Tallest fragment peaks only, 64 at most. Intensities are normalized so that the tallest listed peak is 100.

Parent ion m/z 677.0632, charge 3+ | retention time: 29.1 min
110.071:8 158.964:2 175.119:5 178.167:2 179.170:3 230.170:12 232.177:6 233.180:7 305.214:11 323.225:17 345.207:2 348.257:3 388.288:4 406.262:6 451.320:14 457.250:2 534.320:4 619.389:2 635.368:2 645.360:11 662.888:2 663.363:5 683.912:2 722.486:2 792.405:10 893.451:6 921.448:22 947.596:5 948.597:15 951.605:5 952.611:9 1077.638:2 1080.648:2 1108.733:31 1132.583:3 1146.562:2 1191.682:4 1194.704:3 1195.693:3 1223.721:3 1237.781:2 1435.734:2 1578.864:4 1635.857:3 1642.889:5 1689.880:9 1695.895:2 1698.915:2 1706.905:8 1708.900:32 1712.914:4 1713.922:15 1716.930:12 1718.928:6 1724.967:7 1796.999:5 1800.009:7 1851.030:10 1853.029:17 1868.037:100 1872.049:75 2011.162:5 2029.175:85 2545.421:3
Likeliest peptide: [TMTpro]-TQEEEPQK[TMTpro]K[TMTpro]
Chance of being right: 99%
Mods: a TMTpro tag on the N-terminus, a TMTpro tag on K8 and a TMTpro tag on K9
Chemical formula: C70[13C]21H152N16[15N]6O28
Calculated monoisotopic mass: 2028.1673 Da
Intensity explained: 31%
Bond coverage: 7 of 8
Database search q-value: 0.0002
Neutral mass: 2028.168 Da
Assigned peaks: 451.320: y1; 1108.733: y4; 1237.781: y5; 619.389: y5^2; 683.912: y6^2; 406.262: b1; 534.320: b2; 663.363: b3; 792.405: b4; 921.448: b5; 1146.562: b7; 1578.864: b8; 635.368: a3; 893.451: a5; 2029.175: parent; 305.214: whole tag

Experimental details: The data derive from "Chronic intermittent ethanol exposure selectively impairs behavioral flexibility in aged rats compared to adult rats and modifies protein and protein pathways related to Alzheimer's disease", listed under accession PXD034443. Species: Rattus norvegicus. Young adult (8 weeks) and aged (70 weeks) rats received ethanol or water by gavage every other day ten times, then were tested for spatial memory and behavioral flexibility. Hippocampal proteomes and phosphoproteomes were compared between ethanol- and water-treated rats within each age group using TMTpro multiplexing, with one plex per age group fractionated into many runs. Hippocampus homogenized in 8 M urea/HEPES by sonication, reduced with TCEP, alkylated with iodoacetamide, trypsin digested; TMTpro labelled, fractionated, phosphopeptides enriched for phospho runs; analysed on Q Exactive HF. The sample: material: hippocampus; time: aged (70 weeks old at start); tmt mix: ethanol gavage and water gavage rats; fraction: 22. Cleaved with trypsin. Measurements were performed with Q Exactive HF as the instrument.